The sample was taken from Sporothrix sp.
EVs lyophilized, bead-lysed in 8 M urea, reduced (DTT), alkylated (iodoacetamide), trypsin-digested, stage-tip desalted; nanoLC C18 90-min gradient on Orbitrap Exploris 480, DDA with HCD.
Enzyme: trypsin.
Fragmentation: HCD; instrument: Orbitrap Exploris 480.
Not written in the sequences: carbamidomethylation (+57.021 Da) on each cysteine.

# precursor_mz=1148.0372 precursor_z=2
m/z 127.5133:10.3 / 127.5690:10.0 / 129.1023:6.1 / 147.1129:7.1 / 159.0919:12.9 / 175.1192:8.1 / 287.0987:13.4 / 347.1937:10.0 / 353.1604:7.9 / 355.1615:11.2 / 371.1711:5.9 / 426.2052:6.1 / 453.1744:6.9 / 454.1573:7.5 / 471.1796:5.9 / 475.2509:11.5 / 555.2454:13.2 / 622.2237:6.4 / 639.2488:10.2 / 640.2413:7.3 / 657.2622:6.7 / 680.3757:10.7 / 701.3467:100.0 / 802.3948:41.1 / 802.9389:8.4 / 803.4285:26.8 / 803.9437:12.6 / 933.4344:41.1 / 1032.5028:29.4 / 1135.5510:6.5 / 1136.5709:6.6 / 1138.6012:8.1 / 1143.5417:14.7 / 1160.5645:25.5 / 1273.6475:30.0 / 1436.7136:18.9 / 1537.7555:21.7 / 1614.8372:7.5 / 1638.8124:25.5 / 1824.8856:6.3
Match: GDNPSWTTYLQVMTPEQAEK
Estimated probability: 99%
Also possible: none
Monoisotopic mass: 2294.0525 Da
Precursor error: +3.2 ppm
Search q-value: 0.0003
Source protein: Catalase (CAT1_1, A0ABP0BKH6)
Observed mass: 2294.060 Da
Peak assignments:
701.3467 y6
802.3948 y7
933.4344 y8
1273.6475 y11
1032.5028 y9
1638.8124 y14
1160.5645 y10
1537.7555 y13
1436.7136 y12
1143.5417 y10-NH3
287.0987 b3
555.2454 PEQAE internal
159.0919 imm W
475.2509 y4
355.1615 PEQ internal
639.2488 b6-H2O
347.1937 y3
353.1604 PSW-H2O internal
454.1573 b5-NH3
640.2413 b6-NH3
147.1129 y1
453.1744 b5-H2O
657.2622 b6
1824.8856 y15
129.1023 y1-H2O
371.1711 PSW internal
471.1796 b5